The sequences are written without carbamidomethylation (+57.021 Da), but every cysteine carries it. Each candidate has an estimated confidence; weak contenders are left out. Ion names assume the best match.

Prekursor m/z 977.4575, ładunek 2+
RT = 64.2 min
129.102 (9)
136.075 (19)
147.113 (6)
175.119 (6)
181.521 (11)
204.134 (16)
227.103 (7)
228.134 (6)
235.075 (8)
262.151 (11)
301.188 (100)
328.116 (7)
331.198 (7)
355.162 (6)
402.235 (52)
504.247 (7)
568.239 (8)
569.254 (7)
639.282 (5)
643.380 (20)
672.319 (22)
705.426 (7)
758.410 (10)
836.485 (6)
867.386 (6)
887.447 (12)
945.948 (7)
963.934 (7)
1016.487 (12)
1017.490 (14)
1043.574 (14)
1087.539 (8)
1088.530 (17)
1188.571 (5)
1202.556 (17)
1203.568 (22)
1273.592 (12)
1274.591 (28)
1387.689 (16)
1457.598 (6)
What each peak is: 147.113 -> y1 +K, 204.134 -> y2 +G, 301.188 -> y3 +P, 402.235 -> y4 +T, 643.380 -> y7 +GAI, 758.410 -> y8 +N[Deamidated], 887.447 -> y9 +E, 1016.487 -> y10 +E, 1087.539 -> y11 +A, 1202.556 -> y12 +D, 1273.592 -> y13 +A, 568.239 -> b5, 867.386 -> b8 +LAD, 129.102 -> y1-H2O, 504.247 -> b5-CH4SO, 235.075 -> int(SM[Oxidation]), 136.075 -> imm Y, 1017.490 -> y10 isotope, 1203.568 -> y12 isotope
Interpretation: IGYSM[Oxidation]LADAEEN[Deamidated]GAITPGK
Estimated probability: 99%
Mods: oxidation on M5 and deamidation on N12; Formula: C83H132N20O32S; Monoisotopic mass: 1952.9037 Da; Precursor error: -1.7 ppm; Share of listed intensity explained: 63%; Cleavages seen: 12 of 18; From protein: Cysteine synthase (KIW84_032860, A0A9D5B2F3); Position in protein: 117-135; Taxon: Pisum sativum; Neutral mass: 1952.900 Da; Order not shown by the fragments: I1-M5, G13-I15

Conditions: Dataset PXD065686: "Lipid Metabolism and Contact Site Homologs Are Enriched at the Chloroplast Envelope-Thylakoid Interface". The sample is from Lathyrus oleraceus. The sample: material: chloroplast membrane fraction; extract: sucrose gradient membrane fraction, in-gel tryptic digest. The sample was digested using trypsin. Instrument | Orbitrap Eclipse.